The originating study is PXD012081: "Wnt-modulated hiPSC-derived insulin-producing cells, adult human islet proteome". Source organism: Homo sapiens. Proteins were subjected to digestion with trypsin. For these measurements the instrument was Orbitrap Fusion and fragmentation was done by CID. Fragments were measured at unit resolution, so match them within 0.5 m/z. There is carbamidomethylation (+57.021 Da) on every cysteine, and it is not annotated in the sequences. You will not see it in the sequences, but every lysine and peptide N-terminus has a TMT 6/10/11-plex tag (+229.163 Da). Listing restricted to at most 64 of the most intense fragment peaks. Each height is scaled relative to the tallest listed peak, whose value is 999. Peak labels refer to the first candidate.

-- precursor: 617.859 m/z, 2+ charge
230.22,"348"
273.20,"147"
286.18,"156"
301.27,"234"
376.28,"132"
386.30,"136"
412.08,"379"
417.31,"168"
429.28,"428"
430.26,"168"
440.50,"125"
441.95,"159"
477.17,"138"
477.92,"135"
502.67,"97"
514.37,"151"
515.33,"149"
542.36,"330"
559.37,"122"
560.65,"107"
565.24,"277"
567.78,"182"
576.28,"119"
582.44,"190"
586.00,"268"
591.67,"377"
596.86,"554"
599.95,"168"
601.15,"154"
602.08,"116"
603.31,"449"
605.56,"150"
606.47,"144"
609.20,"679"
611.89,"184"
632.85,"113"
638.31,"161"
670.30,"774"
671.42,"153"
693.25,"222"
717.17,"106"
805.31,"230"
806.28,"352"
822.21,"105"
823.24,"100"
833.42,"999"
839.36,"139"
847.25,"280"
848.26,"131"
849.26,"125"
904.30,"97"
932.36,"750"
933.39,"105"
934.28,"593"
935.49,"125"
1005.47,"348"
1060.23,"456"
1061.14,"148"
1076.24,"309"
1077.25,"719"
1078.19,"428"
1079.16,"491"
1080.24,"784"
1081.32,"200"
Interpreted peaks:
- y4, 565.24
- y5 +Q, 693.25
- y6 +L, 806.28
- y7 +Q, 934.28
- b1 +A, 301.27
- b2 +Q, 429.28
- b3 +L, 542.36
- b4 +Q, 670.30
- b5 +Y, 833.42
- b6 +V, 932.36
- b2-NH3, 412.08
- a1, 273.20
- a3, 514.37
- precursor-H2O++, 609.20
- b2 iso1, 430.26
- b4 iso1, 671.42
- b6 iso1, 933.39
Proposed peptides:
1) AQLQYVQR (99%)
Modified residues: only the fixed ones | Calculated mass: 1233.7033 Da | Intensity explained: 39% | From protein: GEM-interacting protein (GMIP, Q9P107) | Species: Homo sapiens | Order not shown by the fragments: Q7-R8